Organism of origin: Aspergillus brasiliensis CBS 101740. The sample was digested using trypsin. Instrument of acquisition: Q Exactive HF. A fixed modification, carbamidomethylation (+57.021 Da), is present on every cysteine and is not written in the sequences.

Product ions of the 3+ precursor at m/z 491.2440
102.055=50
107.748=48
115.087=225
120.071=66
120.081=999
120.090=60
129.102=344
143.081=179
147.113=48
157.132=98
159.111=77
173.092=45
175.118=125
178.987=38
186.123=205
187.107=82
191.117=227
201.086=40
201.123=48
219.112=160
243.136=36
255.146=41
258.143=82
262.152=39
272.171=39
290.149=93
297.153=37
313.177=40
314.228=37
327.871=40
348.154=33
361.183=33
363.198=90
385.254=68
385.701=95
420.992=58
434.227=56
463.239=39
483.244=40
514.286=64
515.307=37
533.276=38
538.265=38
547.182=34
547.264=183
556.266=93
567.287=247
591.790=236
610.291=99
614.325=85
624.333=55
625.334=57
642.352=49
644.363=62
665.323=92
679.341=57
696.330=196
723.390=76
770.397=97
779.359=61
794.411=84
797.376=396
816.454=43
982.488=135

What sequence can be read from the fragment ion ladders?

Precursor m/z = 491.2440, charge = 3+, neutral mass = 1470.710 Da.

y-ion ladder, read starting at the C-terminus, from H2O plus a proton (19.018):
y1 175.118: +156.100 = R
y2 262.152: +87.034 = S
y3 363.198: +101.046 = T
y5 567.287: +204.089 = maybe F + G; order not shown
y6 696.330: +129.043 = E
y7 797.376: +101.046 = T
y9 982.488: +185.112 = maybe G + K; order not shown
Whole peptide (MH+) minus the last y ion: 489.23 = an open gap

Start at 1.007 (a proton) and follow the b series from the N-terminus:
b2 143.081: +142.074 = possibly A + A
b3 290.149: +147.068 = F
b4 361.183: +71.034 = A

Between the cleavages of b 361.183 and y 982.488, by the precursor mass: 129.05 = E

That gives <gap 142.074>FAE<gap 185.112>TE<gap 204.089>TSR; these steps do not settle the rest.

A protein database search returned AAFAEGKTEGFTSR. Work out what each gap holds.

Gap 142.074 -> AA (142.074)
Gap 185.112 -> GK (185.116)
Gap 204.089 -> GF (204.090)
Calculated mass 1470.710 Da; observed 1470.710 Da.

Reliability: 99%
Peak identities: 102.06 is imm(E); 115.09 is a2; 120.08 is imm(F); 143.08 is b2; 173.09 is internal-AE-28; 175.12 is y1; 186.12 is internal-GK; 191.12 is internal-AF-28; 201.09 is internal-AE; 219.11 is internal-AF; 262.15 is y2; 290.15 is b3; 348.15 is internal-FAE; 361.18 is b4; 363.20 is y3; 463.24 is y8(2+); 547.26 is y10-18(2+); 556.27 is y10(2+); 567.29 is y5; 591.79 is y11(2+); 665.32 is y12(2+); 696.33 is y6; 779.36 is y7-18; 797.38 is y7; 982.49 is y9